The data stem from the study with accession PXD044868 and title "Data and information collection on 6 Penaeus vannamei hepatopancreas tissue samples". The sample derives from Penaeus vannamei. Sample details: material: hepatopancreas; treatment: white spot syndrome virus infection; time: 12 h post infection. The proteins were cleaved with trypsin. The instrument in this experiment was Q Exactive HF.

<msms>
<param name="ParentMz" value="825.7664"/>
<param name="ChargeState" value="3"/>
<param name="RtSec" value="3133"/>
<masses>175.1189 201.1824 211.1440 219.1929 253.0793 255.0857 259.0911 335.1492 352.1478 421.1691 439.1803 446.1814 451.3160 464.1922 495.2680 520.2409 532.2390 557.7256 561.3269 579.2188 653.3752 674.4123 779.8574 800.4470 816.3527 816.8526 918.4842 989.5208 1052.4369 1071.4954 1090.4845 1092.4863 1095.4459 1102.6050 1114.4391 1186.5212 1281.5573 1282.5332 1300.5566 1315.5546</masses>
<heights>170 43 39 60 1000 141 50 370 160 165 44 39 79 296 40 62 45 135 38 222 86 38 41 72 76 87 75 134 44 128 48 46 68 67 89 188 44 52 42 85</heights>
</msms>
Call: [iTRAQ8plex]-GQALEDALQETSQFSDK[iTRAQ8plex]
Match confidence: fairly confident
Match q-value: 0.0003
Species: Penaeus vannamei
Order taken from the database: G1-A3, E5-D6, Q9-Q13, S15-D16
Fragment ions: 451.3160 y(1), 653.3752 y(3), 800.4470 y(4), 561.3269 b(3), 674.4123 b(4), 918.4842 b(6), 989.5208 b(7), 1102.6050 b(8)